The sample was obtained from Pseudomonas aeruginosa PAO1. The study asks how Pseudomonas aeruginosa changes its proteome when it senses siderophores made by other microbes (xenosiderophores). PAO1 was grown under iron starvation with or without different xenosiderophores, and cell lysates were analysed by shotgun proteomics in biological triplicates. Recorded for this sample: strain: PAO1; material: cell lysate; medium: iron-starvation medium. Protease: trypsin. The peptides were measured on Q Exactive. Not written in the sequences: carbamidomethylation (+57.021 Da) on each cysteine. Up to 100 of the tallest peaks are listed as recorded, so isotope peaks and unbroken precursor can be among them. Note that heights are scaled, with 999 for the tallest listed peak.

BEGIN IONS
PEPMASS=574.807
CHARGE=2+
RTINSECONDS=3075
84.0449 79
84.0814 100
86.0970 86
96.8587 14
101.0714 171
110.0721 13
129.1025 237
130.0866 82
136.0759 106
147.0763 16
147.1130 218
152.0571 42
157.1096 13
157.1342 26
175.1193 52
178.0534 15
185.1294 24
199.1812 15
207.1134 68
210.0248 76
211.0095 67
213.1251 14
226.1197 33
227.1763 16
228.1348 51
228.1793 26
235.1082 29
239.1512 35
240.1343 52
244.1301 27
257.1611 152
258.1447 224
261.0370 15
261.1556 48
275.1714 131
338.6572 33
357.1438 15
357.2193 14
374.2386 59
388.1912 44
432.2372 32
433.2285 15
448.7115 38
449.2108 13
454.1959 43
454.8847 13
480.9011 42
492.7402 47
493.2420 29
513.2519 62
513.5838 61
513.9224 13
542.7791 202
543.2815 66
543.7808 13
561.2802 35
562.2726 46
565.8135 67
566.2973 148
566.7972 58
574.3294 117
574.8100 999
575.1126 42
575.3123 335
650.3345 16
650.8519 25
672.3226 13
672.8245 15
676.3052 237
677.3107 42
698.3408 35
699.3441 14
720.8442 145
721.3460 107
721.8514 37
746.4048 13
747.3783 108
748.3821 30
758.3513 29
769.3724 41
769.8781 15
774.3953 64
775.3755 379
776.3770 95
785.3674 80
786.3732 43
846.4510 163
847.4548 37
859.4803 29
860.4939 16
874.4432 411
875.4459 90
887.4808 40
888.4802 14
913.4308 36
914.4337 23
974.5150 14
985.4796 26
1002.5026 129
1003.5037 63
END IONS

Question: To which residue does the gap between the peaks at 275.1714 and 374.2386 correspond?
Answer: Delta = 99.0672; match: valine (V) (residue mass 99.0684).

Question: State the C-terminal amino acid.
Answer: The residue is lysine (K).

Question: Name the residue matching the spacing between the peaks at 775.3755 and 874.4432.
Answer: Gap of 99.0677 observed, consistent with residue mass 99.0684 for valine (V).

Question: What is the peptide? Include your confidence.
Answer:
1) RFEENVVQK 0.99

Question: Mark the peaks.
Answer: precursor(2+) at 574.8100; b7 at 874.4432; b6 at 775.3755; precursor(2+) 13C at 575.3123; y1-H2O at 129.1025; b5 at 676.3052; y2-NH3 at 258.1447; y1 at 147.1130; imm Q at 101.0714; a7 at 846.4510; y2-H2O at 257.1611; precursor-NH3(2+) at 566.2973; y2 at 275.1714; b8 at 1002.5026; a6 at 747.3783; imm K-NH3 at 84.0814; b6 13C at 776.3770; b7 13C at 875.4459; y1-NH3 at 130.0866; imm E-H2O at 84.0449; b8 13C at 1003.5037; y3 at 374.2386; precursor-NH3(2+) 13C at 566.7972; b6(2+) at 388.1912; b5 13C at 677.3107; a7 13C at 847.4548; b5(2+) at 338.6572; a6 13C at 748.3821; b6-NH3 at 758.3513; b8-NH3 at 985.4796

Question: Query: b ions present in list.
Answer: b5, b6, b7 and b8.

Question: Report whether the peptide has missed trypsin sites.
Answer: missed=1; after R1.

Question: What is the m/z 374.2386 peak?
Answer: It is y3 at m/z 374.2386: the last 3 residues (VQK), charge 1+.

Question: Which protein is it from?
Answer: Chaperone protein DnaK (dnaK, Q9HV43), residues 76 to 84.